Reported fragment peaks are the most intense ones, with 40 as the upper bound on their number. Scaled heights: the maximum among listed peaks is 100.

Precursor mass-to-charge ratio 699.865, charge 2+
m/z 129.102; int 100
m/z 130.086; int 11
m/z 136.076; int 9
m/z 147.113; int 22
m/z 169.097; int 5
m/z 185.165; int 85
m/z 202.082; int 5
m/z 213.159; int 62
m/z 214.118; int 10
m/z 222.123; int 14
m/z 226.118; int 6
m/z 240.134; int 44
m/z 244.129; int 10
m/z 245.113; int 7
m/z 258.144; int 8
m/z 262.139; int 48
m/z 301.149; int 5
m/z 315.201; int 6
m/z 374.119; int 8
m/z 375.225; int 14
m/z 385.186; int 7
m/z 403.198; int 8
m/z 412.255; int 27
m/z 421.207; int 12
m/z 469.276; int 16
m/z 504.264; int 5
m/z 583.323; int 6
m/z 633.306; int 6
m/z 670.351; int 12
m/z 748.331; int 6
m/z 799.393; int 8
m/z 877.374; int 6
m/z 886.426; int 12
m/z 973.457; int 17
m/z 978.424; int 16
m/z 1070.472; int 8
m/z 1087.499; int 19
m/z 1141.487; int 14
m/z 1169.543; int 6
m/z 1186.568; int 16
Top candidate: VIVNSSESNGPPAK
How sure: confident
Theoretical neutral mass: 1397.7151 Da
Explained intensity: 65%
Backbone bonds with an ion: 11 of 13
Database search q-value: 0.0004
Protein: Zinc finger CCHC domain-containing protein 9 (LOC118272030, A0A9R0EM55)
Protein's organism: Spodoptera frugiperda
Precursor neutral mass: 1397.715 Da
Identified fragments: 147.11 = y1+, 315.20 = y3+, 412.26 = y4+, 469.28 = y5+, 583.32 = y6+, 670.35 = y7+, 799.39 = y8+, 886.43 = y9+, 973.46 = y10+, 1087.50 = y11+, 1186.57 = y12+, 213.16 = b2+, 129.10 = y1-H2O+, 130.09 = y1-NH3+, 1070.47 = y11-NH3+, 1169.54 = y12-NH3+, 185.17 = a2+, 169.10 = internal PA, 202.08 = internal NS, 214.12 = internal VN, 301.15 = internal VNS

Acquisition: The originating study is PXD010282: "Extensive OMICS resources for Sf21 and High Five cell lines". The study's record names Spodoptera frugiperda and Trichoplusia ni. Experimental condition: strain: Sf21; material: cells; extract: tryptic peptides, high pH reversed-phase prefractionated; method: MaxQuant Andromeda peak list, HCD FTMS. Protein digestion was performed with trypsin. Processing: isotope clusters collapsed and converted to charge 1; other peaks left as measured.